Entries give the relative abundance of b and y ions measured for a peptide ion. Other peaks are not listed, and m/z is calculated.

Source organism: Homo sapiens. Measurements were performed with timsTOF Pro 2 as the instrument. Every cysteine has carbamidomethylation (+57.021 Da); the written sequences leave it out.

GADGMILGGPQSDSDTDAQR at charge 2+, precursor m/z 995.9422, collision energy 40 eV
303.178: 100 [y2]
432.155: 63 [b5]
545.239: 89 [b6]
658.323: 67 [b7]
705.316: 56 [y6]
715.344: 68 [b8]
772.366: 25 [b9]
792.348: 23 [y7]
907.375: 68 [y8]
994.407: 65 [y9]
997.477: 70 [b11]
1276.540: 60 [y12]
1333.562: 9 [y13]
1446.646: 63 [y14]

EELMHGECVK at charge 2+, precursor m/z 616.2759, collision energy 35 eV
372.177: 30 [b3]
406.212: 73 [y3]
535.254: 80 [y4]
592.276: 76 [y5]
640.276: 13 [b5]
729.335: 100 [y6]
826.340: 76 [b7]
860.375: 37 [y7]

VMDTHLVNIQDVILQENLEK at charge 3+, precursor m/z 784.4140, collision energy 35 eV
276.155: 94 [y2]
389.239: 75 [y3]
455.726: 100 [b8++]
503.282: 35 [y4]
576.298: 72 [b10++]
584.250: 75 [b5]
632.325: 52 [y5]
633.811: 98 [b11++]
664.856: 67 [y11++]
683.345: 41 [b12++]
697.334: 65 [b6]
760.384: 75 [y6]
796.402: 58 [b7]
796.429: 66 [b14++]
860.459: 29 [b15++]
873.468: 86 [y7]
910.445: 85 [b8]
986.552: 50 [y8]
1023.529: 51 [b9]
1085.620: 42 [y9]
1126.583: 55 [y19++]
1151.588: 12 [b10]
1200.647: 61 [y10]
1266.615: 52 [b11]
1328.706: 29 [y11]
1365.683: 24 [b12]

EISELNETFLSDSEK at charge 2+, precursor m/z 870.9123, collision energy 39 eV
363.187: 67 [y3]
459.209: 12 [b4]
478.214: 66 [y4]
565.246: 52 [y5]
572.293: 52 [b5]
678.330: 48 [y6]
686.336: 12 [b6]
815.378: 34 [b7]
825.399: 100 [y7]
916.426: 54 [b8]
926.447: 93 [y8]
1055.489: 63 [y9]
1063.494: 29 [b9]
1169.532: 16 [y10]
1176.578: 40 [b10]
1282.616: 67 [y11]
1411.659: 98 [y12]
1498.691: 47 [y13]

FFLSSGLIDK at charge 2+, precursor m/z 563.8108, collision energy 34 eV
262.140: 24 [y2]
295.144: 16 [b2]
375.224: 15 [y3]
488.308: 19 [y4]
495.260: 22 [b4]
545.329: 20 [y5]
632.361: 52 [y6]
719.393: 83 [y7]
752.398: 24 [b7]
832.477: 100 [y8]
979.546: 15 [y9]

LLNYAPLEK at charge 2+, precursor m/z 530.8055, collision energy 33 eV
276.155: 38 [y2]
389.239: 28 [y3]
486.292: 100 [y4]
557.329: 36 [y5]
575.319: 29 [b5]
720.393: 41 [y6]
834.436: 26 [y7]
914.498: 24 [b8]
947.520: 15 [y8]

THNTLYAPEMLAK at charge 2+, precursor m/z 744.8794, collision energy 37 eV
218.150: 31 [y2]
239.114: 30 [b2]
331.234: 100 [y3]
353.157: 76 [b3]
454.204: 30 [b4]
462.274: 61 [y4]
567.289: 35 [b5]
688.370: 43 [y6]
730.352: 21 [b6]
759.407: 45 [y7]
801.389: 22 [b7]
922.470: 49 [y8]
1027.484: 39 [b9]
1035.554: 47 [y9]
1136.602: 8 [y10]
1158.525: 31 [b10]
1250.645: 67 [y11]

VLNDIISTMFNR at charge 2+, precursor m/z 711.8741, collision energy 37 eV
436.230: 43 [y3]
442.230: 100 [b4]
555.314: 12 [b5]
668.318: 67 [y5]
755.350: 76 [y6]
755.430: 48 [b7]
868.435: 79 [y7]
981.519: 23 [y8]
1096.546: 56 [y9]
1210.589: 53 [y10]